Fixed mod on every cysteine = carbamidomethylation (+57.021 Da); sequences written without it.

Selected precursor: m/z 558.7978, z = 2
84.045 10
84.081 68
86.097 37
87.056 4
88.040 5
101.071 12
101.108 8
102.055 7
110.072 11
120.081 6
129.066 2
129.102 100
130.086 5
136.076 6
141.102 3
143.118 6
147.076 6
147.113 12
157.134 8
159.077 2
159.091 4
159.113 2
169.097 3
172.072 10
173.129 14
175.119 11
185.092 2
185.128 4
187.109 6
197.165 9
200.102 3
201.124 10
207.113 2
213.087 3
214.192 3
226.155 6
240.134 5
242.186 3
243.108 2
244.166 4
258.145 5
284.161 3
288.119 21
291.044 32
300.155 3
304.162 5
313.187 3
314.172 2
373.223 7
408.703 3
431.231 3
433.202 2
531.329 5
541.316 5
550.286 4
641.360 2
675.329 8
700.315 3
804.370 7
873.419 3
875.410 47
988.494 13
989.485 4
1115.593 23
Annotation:
  84.045 immonium E-H2O
  84.081 immonium K-NH3
  86.097 immonium L/I
  101.108 a1
  102.055 immonium E
  175.119 y1
  214.192 a2
  242.186 b2
  304.162 y2
  314.172 int IAE
  433.202 y3
  550.286 precursor-NH3 2+
  675.329 y5
  804.370 y6
  875.410 y7
  988.494 y8
Assignment: KIAELEEER (prob. 0.99)
Modified residues: none | Formula: C47H81N13O18 | Intensity explained: 37% | Source protein: Microtubule-associated protein 1B (Map1b, P14873) | Precursor neutral mass: 1115.581 Da

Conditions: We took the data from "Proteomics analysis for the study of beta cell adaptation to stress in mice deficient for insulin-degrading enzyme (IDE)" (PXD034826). The sample comes from Mus musculus. Protein digestion was performed with trypsin. Instrument used: timsTOF. Note that fragments of known charge are reported as if singly charged.